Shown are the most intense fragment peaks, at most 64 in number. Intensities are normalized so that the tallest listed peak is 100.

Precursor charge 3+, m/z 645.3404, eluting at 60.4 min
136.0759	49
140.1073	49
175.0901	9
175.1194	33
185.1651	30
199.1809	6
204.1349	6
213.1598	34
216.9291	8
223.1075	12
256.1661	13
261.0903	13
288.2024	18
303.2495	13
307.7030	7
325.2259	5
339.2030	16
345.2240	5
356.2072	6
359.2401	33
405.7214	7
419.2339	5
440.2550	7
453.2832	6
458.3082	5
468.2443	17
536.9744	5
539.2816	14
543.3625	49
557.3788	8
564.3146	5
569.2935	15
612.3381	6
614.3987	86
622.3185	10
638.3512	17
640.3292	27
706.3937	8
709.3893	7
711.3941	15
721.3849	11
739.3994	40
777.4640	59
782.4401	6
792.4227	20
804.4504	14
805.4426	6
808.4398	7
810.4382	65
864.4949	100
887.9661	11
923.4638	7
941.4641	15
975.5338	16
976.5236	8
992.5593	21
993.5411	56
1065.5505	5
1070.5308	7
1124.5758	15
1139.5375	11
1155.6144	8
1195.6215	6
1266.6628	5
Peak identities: 864.4949 y7; 614.3987 y5; 810.4382 b8; 777.4640 y6; 993.5411 y8; 543.3625 y4; 136.0759 imm(Y); 739.3994 b7; 175.1194 y1; 359.2401 y3; 640.3292 b6; 792.4227 b8-H2O; 288.2024 y2; 468.2443 int(PGK(+56.03)E); 638.3512 int(PGK(+56.03)EAV); 339.2030 int(PGK(+56.03)); 975.5338 y8-H2O; 1124.5758 y9; 569.2935 b5; 539.2816 int(PGK(+56.03)EA); 261.0903 int(ME); 256.1661 int(AK(+56.03)); 1139.5375 b11-H2O; 721.3849 b7-H2O; 622.3185 b6-H2O; 1070.5308 b10; 307.7030 y5^2; 923.4638 b9-H2O; 405.7214 b8^2; 440.2550 b4; 1195.6215 y10; 612.3381 a6; 782.4401 a8
Match: TPGK(+56.03)EAVAMESYAK(+56.03)ALR
How sure: moderate
Alternatives: none

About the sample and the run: The sample was sourced from Homo sapiens. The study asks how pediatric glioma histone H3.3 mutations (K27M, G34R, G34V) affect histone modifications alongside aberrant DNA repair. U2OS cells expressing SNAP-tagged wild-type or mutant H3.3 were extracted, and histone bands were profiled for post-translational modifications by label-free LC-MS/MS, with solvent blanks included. Conditions of this sample: strain: U2OS; material: cells (histone gel bands from total extract). Protease: trypsin. Fragmentation was carried out by HCD, with Q Exactive HF as the instrument.